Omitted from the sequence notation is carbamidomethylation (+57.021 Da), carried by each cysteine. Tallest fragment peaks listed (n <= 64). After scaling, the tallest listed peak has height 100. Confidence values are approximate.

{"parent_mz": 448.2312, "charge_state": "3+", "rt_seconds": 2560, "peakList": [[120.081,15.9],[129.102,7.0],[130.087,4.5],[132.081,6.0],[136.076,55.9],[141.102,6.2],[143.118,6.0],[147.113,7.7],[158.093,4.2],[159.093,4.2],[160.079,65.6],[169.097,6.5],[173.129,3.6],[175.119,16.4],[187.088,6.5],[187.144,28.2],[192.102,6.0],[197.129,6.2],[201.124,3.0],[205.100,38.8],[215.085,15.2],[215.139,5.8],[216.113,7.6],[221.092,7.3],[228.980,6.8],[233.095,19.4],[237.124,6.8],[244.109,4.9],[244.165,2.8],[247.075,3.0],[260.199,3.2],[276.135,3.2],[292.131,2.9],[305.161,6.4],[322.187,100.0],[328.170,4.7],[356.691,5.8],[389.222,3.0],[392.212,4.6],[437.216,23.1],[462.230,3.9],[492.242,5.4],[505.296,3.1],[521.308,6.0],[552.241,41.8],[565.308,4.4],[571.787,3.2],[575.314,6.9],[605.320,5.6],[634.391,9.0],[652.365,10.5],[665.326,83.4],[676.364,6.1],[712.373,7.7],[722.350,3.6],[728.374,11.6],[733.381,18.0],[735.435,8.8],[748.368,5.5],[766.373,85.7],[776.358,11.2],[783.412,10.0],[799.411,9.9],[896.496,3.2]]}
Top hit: LSDMLAHLESAR (prob. 99%)
Calculated mass: 1341.6711 Da
Share of listed intensity explained: 8%
Backbone bonds with an ion: 7 of 11
Measured neutral mass: 1341.672 Da
Assigned peaks:
158.093 y1-NH3
173.129 a2
175.119 y1
201.124 b2
356.691 y6(2+)
392.212 y7(2+)
462.230 y4
571.787 y10(2+)
575.314 y5
712.373 y6
783.412 y7
896.496 y8

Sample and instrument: Recorded for this sample: organism: Metallosphaera javensis and Candidatus Micrarchaeota ARM-1; material: whole cells; treatment: co-culture with symbiont ARM-1. Proteins were subjected to digestion with trypsin. Which instrument and fragmentation? Orbitrap Exploris 480 and HCD.